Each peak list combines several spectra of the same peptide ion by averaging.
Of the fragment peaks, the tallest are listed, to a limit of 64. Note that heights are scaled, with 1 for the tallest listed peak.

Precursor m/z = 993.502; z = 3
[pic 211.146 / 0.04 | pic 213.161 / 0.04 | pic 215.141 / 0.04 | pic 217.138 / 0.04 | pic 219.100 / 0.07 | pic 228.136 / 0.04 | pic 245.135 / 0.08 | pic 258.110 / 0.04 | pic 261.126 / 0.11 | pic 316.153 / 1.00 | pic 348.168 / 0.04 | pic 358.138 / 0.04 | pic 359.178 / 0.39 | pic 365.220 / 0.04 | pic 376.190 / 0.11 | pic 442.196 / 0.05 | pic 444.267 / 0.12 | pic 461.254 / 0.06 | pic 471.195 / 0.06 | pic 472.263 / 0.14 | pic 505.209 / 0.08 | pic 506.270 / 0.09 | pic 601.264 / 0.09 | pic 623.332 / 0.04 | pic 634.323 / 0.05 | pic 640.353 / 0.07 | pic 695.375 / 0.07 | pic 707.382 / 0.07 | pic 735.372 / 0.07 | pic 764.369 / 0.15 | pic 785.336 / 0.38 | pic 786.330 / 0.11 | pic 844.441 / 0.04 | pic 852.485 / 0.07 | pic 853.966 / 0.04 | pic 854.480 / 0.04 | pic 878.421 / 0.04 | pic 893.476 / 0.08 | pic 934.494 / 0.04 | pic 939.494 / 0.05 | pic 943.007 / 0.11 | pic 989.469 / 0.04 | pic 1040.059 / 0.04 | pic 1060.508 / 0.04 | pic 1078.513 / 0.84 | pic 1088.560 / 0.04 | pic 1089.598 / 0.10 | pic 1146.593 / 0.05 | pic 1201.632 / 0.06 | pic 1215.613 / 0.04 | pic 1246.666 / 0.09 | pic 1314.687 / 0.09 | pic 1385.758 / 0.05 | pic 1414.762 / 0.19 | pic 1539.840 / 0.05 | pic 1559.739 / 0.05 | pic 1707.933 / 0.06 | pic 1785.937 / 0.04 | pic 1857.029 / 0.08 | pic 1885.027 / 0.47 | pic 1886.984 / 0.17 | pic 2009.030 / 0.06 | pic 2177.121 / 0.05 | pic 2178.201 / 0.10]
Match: LMNLPAPNPEAPREGVVVP(ox)PVPDQEPEA (very low, 20%) / LMNLPAPNPEAPREGVVVPP(ox)VPDQEPEA (very low, 20%) / LMNLPAP(ox)NPEAPREGVVVPPVPDQEPEA (very low, 15%) / LMNLPAPNP(ox)EAPREGVVVPPVPDQEPEA (very low, 15%)
Peak assignments, assuming the first: 316.153 -> y3 | 1885.027 -> b18 | 359.178 -> b3 | 785.336 -> y7 | 472.263 -> b4 | 444.267 -> a4 | 943.007 -> b18(2+) | 786.330 -> y7 13C | 893.476 -> b17(2+) | 1857.029 -> a18 | 245.135 -> b2 | 640.353 -> b6 | 219.100 -> y2 | 623.332 -> b6-NH3 | 934.494 -> b18-NH3(2+) | 258.110 -> int(QE) | 211.146 -> int(LP) | 217.138 -> a2 | 1785.937 -> b17 | 228.136 -> int(NL)

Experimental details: The sample analysed here came from Escherichia coli. The fragments were produced by HCD.